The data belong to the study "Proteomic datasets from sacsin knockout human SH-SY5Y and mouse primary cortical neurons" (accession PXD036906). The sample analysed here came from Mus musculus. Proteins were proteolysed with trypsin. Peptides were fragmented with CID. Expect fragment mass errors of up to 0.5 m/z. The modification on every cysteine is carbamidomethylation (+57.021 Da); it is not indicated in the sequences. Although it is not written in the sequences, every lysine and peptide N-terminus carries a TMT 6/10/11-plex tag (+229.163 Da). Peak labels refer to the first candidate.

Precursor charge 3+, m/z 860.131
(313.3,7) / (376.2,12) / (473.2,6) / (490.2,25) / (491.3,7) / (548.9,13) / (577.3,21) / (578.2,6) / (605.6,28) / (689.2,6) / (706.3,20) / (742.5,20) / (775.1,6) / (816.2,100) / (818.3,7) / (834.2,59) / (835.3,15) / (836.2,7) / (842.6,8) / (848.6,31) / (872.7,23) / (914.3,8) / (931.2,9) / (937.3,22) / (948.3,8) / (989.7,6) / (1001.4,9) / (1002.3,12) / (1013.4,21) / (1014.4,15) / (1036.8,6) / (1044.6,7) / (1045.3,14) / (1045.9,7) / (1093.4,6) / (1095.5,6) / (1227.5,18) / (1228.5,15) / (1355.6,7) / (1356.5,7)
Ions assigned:
376.2,y1
490.2,y2
577.3,y3
706.3,y4
835.3,y5
948.3,y6
1095.5,y7
914.3,b8
1013.4,b9
1227.5,b11
1355.6,b12
742.5,b13 2+
816.2,b14 2+
872.7,b15 2+
937.3,b16 2+
1001.4,b17 2+
1045.3,b18 2+
473.2,y2-NH3
689.2,y4-NH3
818.3,y5-NH3
548.9,b10-H2O 2+
491.3,y2 isotope
578.2,y3 isotope
836.2,y5 isotope
1014.4,b9 isotope
1228.5,b11 isotope
1356.5,b12 isotope
Top candidate: AGSPGSEVVTLQQFLEESNK
Probability correct: 99%
Chemical formula: C107[13C]8H186N26[15N]2O38
Monoisotopic mass: 2577.3692 Da
Protein: Girdin (Ccdc88a, Q5SNZ0)
Protein positions: 1675-1694
Observed mass: 2577.371 Da
Residues whose order the peaks leave open: A1-V8, T10-L11